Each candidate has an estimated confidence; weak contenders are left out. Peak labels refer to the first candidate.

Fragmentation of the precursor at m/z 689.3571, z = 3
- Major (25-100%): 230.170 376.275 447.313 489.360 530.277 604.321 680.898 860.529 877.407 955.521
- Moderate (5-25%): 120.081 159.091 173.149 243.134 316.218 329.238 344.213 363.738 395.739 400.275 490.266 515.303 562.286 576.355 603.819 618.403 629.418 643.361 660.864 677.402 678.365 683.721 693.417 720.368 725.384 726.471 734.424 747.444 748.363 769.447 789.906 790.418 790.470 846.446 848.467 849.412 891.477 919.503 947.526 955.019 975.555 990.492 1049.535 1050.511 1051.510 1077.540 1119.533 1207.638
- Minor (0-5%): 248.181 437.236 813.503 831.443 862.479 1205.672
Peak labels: cleaved tag 230.170; y1 376.275; b6 877.407; y8-NH3^2 530.277; y2 447.313; y3 576.355; b5 748.363; b4 562.286; b8 1119.533; y6 848.467; y5 734.424; b7 990.492; imm(W) 159.091; a5 720.368; a6 849.412; y4 677.402; y6-NH3 831.443
Peptide: [+229.1629]-MSGGWELEVNGTEAK[+229.1629] [99%]
Modified residues: a TMT 6/10/11-plex tag on the N-terminus and a TMT 6/10/11-plex tag on K15
Monoisotopic mass: 2065.0556 Da
Precursor error: -3.0 ppm
Intensity explained: 40%
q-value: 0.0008
From protein: Complement component 1 Q subcomponent-binding protein, mitochondrial (C1QBP, F7AJM6)
Protein positions: 103-117
Measured neutral mass: 2065.049 Da
Order not shown by the fragments: M1-G4

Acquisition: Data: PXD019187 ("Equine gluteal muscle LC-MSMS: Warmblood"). Sample organism: Equus caballus. The sample: strain: Warmblood; material: gluteus medius muscle; mixed groups: myofibrillar myopathy and control horses in one TMT10 set; extract: RIPA buffer protein extract, tryptic peptides. Cleaved with trypsin. MS/MS acquired on Q Exactive HF.